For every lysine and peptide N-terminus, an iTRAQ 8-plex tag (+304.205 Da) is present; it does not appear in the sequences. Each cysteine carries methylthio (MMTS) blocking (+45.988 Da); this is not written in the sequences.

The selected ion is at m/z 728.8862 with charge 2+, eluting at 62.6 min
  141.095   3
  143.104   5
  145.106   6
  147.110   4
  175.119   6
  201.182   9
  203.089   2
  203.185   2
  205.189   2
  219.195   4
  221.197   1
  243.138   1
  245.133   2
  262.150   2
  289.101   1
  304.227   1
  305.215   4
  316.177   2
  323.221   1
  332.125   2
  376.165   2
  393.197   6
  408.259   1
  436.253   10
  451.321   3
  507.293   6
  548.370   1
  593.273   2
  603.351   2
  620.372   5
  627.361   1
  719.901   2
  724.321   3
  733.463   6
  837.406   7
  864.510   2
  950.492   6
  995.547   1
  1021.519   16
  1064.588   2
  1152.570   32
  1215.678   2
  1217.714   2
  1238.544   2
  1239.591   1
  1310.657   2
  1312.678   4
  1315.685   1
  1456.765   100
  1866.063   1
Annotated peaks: 175.119 y1 +R, 262.150 y2 +S, 393.197 y3 +M, 593.273 y5 +AE, 724.321 y6 +M, 837.406 y7 +L, 950.492 y8 +L, 1021.519 y9 +A, 436.253 b1 +M, 507.293 b2 +A, 620.372 b3 +L, 733.463 b4 +L, 864.510 b5 +M, 1064.588 b7 +AE, 376.165 y3-NH3, 408.259 a1, 1456.765 precursor, 305.215 cleaved tag
Likeliest peptide: MALLMAEMSR, probability 99%
Elemental formula: C54[13C]7H109N16[15N]O17S3 | Mass error: +1.6 ppm | Cleavages seen: 8 of 9 | Source protein: Vinculin (VCL, P18206) | Residues: 994-1003 | Species: Homo sapiens

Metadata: Organism: Homo sapiens. Recorded for this sample: strain: Calu-3; material: cells. Peptides were produced with trypsin as the protease. The peptides were measured on TripleTOF 5600.